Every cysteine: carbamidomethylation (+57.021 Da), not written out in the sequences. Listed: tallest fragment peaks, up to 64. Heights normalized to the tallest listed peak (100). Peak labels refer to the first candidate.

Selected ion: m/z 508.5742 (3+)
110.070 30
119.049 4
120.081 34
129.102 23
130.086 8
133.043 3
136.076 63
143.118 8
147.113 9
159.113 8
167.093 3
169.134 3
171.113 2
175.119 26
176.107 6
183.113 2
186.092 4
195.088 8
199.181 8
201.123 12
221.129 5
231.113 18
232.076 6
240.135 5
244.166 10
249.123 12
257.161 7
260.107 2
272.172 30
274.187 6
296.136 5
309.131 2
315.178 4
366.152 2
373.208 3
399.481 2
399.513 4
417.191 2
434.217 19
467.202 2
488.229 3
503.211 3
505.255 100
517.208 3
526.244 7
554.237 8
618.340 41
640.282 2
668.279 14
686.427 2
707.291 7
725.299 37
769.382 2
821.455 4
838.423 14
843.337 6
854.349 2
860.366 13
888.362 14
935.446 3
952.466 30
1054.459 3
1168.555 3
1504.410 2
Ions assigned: 175.12 y1+ +R, 274.19 y2+ +V, 434.22 y3+ +C, 505.26 y4+ +A, 618.34 y5+ +I, 838.42 y7+ +GY, 952.47 y8+ +N, 257.16 y2-NH3+, 417.19 y3-NH3+, 488.23 y4-NH3+, 935.45 y8-NH3+, 554.24 b5-H2O+, 668.28 b6-H2O+, 725.30 b7-H2O+, 888.36 b8-H2O+, 249.12 a2+, 167.09 internal GH-CO, 195.09 internal GH, 232.08 internal AC, 260.11 internal CV, 296.14 internal TGH, 309.13 internal GHN, 366.15 internal GHNG, 110.07 immonium H, 120.08 immonium F, 133.04 immonium C(cam), 136.08 immonium Y
Shortlist:
1. EFTGHNGYIACVR 99%
Modified residues: only the fixed ones
Formula: C66H98N20O20S
Calculated monoisotopic mass: 1522.6987 Da
Precursor mass error: +1.4 ppm
Share of listed intensity explained: 67%
Backbone bonds with an ion: 7 of 12
Source protein: Putative guanine nucleotide-binding protein beta 1, 4 (G protein beta1, 4) (G4VTR5)
Taxon: Schistosoma mansoni
Order not fixed by the main ion series: E1-H5, G7-Y8

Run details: The sample is from Schistosoma mansoni. Experimental condition: material: esophageal fragment; time: adult, 45 days after mouse infection. Proteolysis: trypsin.